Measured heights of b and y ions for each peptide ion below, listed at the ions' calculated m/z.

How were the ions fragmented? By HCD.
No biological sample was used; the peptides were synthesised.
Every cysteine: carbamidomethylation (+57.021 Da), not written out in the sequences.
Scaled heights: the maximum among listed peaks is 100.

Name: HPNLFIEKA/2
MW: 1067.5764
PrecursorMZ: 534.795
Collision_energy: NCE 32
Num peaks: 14
218.150 98 y2
235.119 100 b2
305.161 6 b5^2
347.193 20 y3
349.162 5 b3
460.277 15 y4
462.246 29 b4
466.266 46 y8^2
607.345 16 y5
609.314 66 b5
720.429 19 y6
722.398 69 b6
851.441 86 b7
931.525 77 y8

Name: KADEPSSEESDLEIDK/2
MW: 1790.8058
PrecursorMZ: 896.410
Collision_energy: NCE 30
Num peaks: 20
147.113 25 y1
200.139 11 b2
262.140 62 y2
315.166 34 b3
375.224 46 y3
444.209 49 b4
504.266 22 y4
617.350 27 y5
674.809 11 y12^2
819.409 17 y7
832.363 20 y15^2
844.368 18 b8
948.452 10 y8
1175.470 40 b11
1288.554 21 b12
1348.611 100 y12
1417.597 29 b13
1477.654 16 y13
1530.681 11 b14
1663.718 11 y15

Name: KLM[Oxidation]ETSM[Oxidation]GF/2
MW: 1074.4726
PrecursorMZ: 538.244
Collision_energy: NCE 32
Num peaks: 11
166.086 97 y1
223.108 100 y2
242.186 2 b2
310.160 3 b5^2
370.143 14 y3
389.222 8 b3
518.264 10 b4
619.312 22 b5
706.344 40 b6
853.379 26 b7
910.401 23 b8

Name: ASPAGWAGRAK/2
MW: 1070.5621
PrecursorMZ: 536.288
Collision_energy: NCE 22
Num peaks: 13
159.076 2 b2
327.166 3 b4
384.188 2 b5
431.272 3 y4
457.254 100 y9^2
500.770 5 y10^2
502.310 4 y5
570.267 2 b6
641.304 1 b7
688.389 2 y6
745.410 4 y7
816.448 1 y8
913.500 2 y9

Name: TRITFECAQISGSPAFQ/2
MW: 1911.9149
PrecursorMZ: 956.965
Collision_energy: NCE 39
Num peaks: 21
147.076 86 y1
258.156 15 b2
294.145 100 y2
365.182 6 y3
371.240 5 b3
462.235 51 y4
472.288 9 b4
490.237 7 b8^2
549.267 2 y5
554.266 3 b9^2
619.356 10 b5
748.399 36 b6
908.429 19 b7
979.467 23 b8
1107.525 61 b9
1220.609 10 b10
1307.641 8 b11
1364.663 11 b12
1451.695 19 b13
1548.748 3 b14
1619.785 4 b15

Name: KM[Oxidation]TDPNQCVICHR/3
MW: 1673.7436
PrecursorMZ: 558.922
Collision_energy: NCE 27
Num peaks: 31
175.119 11 y1
236.608 6 y3^2
276.138 4 b2
293.150 15 y4^2
312.178 11 y2
342.684 7 y5^2
352.158 24 b6^2
377.185 4 b3
416.187 28 b7^2
422.699 17 y6^2
472.209 50 y3
486.729 11 y7^2
492.212 59 b4
496.202 22 b8^2
543.750 4 y8^2
545.736 9 b9^2
585.293 100 y4
589.265 7 b5
592.277 72 y9^2
649.790 6 y10^2
684.361 61 y5
700.314 17 y11^2
703.308 30 b6
750.823 2 b12^2
773.832 24 y12^2
831.367 17 b7
844.392 57 y6
972.450 9 y7
991.397 9 b8
1090.466 7 b9
1203.550 2 b10

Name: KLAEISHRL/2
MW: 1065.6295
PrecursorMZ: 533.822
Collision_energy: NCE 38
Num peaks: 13
132.102 4 y1
242.186 5 b2
288.203 4 y2
313.223 2 b3
413.233 3 y7^2
425.262 5 y3
442.266 1 b4
512.294 25 y4
625.378 29 y5
754.421 21 y6
779.441 1 b7
825.458 100 y7
938.542 44 y8

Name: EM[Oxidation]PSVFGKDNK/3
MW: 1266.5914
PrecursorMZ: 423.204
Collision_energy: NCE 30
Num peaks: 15
131.081 2 y2^2
147.113 46 y1
261.156 52 y2
277.085 15 b2
281.153 5 y5^2
354.687 15 y6^2
376.183 17 y3
404.222 5 y7^2
447.738 11 y8^2
496.264 100 y9^2
504.278 3 y4
561.299 51 y5
708.367 74 y6
807.436 36 y7
894.468 51 y8

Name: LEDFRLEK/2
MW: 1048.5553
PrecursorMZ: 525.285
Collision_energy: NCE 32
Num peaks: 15
147.113 22 y1
243.134 33 b2
276.155 4 y2
346.708 10 y5^2
358.161 10 b3
389.239 4 y3
404.222 14 y6^2
468.743 24 y7^2
545.341 6 y4
661.330 16 b5
692.409 51 y5
774.414 6 b6
807.436 100 y6
903.457 25 b7
936.479 59 y7